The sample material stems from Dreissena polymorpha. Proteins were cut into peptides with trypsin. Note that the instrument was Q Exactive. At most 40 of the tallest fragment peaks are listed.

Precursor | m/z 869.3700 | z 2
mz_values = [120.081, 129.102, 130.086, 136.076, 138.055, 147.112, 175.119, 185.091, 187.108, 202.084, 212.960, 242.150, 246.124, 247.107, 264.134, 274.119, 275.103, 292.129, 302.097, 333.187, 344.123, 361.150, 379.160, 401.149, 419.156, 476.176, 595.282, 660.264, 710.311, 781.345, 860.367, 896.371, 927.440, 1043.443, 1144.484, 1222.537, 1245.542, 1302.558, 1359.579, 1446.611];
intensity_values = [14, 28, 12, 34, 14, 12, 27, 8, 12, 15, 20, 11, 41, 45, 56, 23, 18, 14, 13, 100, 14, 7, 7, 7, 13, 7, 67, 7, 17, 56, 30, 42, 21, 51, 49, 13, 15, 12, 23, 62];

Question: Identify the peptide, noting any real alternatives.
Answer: QYSGGTTFDADFDGTR (confidence 99%)

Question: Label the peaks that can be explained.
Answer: 120.081 imm(F); 136.076 imm(Y); 175.119 y_1; 202.084 int. SGG; 264.134 a_2; 274.119 b_2-H2O; 275.103 b_2-NH3; 292.129 b_2; 302.097 int. DAD; 333.187 y_3; 361.150 b_3-H2O; 379.160 b_3; 419.156 b_4-NH3; 476.176 b_5-NH3; 595.282 y_5; 710.311 y_6; 781.345 y_7; 860.367 precursor-H2O^2; 896.371 y_8; 1043.443 y_9; 1144.484 y_10; 1245.542 y_11; 1302.558 y_12; 1359.579 y_13; 1446.611 y_14

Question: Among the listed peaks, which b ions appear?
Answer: b2 and b3.

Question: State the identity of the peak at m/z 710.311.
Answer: mz=710.311; ion=y_6; description=the last 6 residues (DFDGTR), charge 1+

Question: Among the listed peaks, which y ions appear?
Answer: y1, y3, y5, y6, y7, y8, y9, y10, y11, y12, y13 and y14.

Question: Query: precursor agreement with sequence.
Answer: Referenced to the computed m/z of 869.3712, the error is -1.4 ppm.